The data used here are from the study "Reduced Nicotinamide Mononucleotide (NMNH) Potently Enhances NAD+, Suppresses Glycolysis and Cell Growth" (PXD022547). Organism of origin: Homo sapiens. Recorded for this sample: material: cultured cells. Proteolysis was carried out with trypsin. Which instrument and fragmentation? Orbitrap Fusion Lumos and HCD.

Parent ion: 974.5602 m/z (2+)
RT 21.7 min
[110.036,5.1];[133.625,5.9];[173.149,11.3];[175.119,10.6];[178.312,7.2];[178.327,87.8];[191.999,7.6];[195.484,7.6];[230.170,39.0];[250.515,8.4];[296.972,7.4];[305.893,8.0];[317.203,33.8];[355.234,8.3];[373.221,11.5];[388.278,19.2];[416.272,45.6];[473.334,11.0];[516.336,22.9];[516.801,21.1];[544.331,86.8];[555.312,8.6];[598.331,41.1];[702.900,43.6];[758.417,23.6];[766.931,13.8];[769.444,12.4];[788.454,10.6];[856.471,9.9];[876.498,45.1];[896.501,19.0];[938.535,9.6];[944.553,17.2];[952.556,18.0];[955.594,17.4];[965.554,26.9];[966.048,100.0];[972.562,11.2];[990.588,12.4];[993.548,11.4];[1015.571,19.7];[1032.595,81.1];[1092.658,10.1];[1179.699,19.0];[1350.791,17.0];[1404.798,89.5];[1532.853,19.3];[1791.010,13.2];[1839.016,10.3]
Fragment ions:
175.12 y1+ +R
373.22 y3+ +PT
598.33 y5+ +PQ
955.59 y6+ +K[TMT6plex]
1092.66 y7+ +H
1404.80 y10+ +PQS
702.90 y10++
1532.85 y11+ +Q
766.93 y11++
317.20 b1+ +[TMT6plex]-S
416.27 b2+ +V
544.33 b3+ +Q
769.44 b5+ +PQ
856.47 b6+ +S
993.55 b7+ +H
1350.79 b8+ +K[TMT6plex]
788.45 b10++ +PQ
758.42 y11-NH3++
388.28 a2+
516.34 a3+
965.55 parent-H2O++
966.05 parent-NH3++
230.17 cleaved tag
Assignment: [TMT6plex]-SVQPQSHK[TMT6plex]PQPTR
Confidence: secure
Mods: a TMT 6/10/11-plex tag on the N-terminus and a TMT 6/10/11-plex tag on K8 | Calculated mass: 1947.1056 Da | Error: +0.1 ppm | Share of listed intensity explained: 60% | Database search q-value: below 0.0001 | From protein: La-related protein 1 (LARP1, Q6PKG0) | Location: 186-198